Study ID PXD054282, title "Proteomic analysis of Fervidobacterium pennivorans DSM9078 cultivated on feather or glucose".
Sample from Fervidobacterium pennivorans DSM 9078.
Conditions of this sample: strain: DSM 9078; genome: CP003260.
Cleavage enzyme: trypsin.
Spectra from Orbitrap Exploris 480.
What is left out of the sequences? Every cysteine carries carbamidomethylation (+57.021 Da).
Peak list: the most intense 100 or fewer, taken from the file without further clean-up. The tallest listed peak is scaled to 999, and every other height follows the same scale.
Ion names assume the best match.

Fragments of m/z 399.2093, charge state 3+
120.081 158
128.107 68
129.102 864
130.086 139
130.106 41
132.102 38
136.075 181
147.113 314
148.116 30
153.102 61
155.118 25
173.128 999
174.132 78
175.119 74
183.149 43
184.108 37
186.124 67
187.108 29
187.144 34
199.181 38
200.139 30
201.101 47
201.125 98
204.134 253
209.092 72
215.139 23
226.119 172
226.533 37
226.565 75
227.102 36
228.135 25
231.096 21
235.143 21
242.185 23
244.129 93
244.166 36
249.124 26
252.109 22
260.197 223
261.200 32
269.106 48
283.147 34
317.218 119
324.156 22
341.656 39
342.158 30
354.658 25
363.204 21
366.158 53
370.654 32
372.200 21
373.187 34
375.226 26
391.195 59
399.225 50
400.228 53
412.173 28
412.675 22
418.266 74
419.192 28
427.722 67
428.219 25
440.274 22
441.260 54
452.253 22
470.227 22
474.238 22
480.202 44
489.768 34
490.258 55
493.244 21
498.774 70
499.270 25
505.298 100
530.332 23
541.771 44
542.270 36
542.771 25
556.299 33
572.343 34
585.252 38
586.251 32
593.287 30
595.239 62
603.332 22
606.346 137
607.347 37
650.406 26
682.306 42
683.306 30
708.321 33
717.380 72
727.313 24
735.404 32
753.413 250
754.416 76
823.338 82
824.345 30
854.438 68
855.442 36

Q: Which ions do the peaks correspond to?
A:
y1-H2O	129.102
y1-NH3	130.086
y1-H2O 13C	130.106
y1	147.113
y1 13C	148.116
a2	183.149
y2-H2O	242.185
y2	260.197
y2 13C	261.200
y3	375.226
y7++	427.722
y4	490.258
y8++	493.244
y9++	541.771
y9++ 13C	542.270
y9++ 13C2	542.771
b5	593.287
y5	603.332
y6	717.380
y7	854.438
y7 13C	855.442

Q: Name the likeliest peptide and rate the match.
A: LPMHNIDDIK
Estimated confidence: firm
Another precursor seems to contribute: SIDKFTSTLGK (3+, m/z 399.56): b2 201.125, y2 204.134, y3 317.218, y4 418.266, y5 505.298, y6 606.346, y7 753.413